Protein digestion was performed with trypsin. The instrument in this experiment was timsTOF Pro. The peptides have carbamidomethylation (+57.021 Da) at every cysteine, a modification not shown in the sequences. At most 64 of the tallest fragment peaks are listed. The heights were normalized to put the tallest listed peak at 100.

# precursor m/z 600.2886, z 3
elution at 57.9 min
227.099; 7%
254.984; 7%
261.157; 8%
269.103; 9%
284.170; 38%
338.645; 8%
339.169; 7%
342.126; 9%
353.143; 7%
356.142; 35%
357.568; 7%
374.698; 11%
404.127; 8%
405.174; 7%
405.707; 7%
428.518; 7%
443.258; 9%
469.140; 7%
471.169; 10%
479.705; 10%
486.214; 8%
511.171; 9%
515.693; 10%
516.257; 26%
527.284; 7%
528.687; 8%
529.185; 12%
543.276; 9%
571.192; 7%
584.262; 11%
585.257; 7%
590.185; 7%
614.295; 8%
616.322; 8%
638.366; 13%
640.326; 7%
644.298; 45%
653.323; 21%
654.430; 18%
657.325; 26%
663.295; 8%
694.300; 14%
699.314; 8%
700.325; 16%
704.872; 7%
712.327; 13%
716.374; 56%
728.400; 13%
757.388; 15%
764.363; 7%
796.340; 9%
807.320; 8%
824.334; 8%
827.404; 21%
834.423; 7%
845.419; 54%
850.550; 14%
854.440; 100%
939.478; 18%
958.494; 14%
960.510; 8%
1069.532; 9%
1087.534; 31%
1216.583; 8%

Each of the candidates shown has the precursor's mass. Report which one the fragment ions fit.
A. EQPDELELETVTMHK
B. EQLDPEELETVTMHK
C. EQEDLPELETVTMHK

Which one? B, EQLDPEELETVTMHK. b and y ions matched: 7 for A, 10 for B and 7 for C.

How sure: firm, 99%
Labelled peaks:
  284.170 y2
  342.126 int(DPE)
  356.142 int(PEE)
  471.169 int(DPEE)
  486.214 b4
  516.257 y4
  657.325 y11^2+
  694.300 b6-H2O
  699.314 int(PEELET)
  712.327 b6
  716.374 y6
  824.334 b7-NH3
  827.404 y7-H2O
  845.419 y7
  958.494 y8
  1069.532 y9-H2O
  1087.534 y9
  1216.583 y10